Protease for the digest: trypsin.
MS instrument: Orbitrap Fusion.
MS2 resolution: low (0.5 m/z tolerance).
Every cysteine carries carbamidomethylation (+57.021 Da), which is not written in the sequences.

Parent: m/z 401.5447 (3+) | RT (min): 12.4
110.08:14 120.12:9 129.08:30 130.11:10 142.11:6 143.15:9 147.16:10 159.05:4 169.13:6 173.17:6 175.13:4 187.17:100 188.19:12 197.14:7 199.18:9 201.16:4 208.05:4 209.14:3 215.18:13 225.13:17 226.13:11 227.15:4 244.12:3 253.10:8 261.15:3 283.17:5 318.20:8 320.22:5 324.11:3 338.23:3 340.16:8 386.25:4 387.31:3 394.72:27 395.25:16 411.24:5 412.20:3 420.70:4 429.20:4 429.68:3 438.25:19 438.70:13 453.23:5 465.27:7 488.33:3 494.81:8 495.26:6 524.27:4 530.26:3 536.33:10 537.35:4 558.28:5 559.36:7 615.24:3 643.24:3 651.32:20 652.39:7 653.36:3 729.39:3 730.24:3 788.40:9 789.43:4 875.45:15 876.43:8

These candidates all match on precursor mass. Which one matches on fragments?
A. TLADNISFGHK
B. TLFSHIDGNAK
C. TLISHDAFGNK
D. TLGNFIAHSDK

C (TLISHDAFGNK).

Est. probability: 99%
Matched peaks: 147.16 -> y1; 261.15 -> y2; 318.20 -> y3; 465.27 -> y4; 536.33 -> y5; 651.32 -> y6; 788.40 -> y7; 394.72 -> y7^2; 875.45 -> y8; 438.25 -> y8^2; 494.81 -> y9^2; 215.18 -> b2; 129.08 -> y1-H2O; 197.14 -> b2-H2O; 187.17 -> a2; 110.08 -> immonium H; 120.12 -> immonium F; 537.35 -> y5+i; 652.39 -> y6+i; 789.43 -> y7+i; 876.43 -> y8+i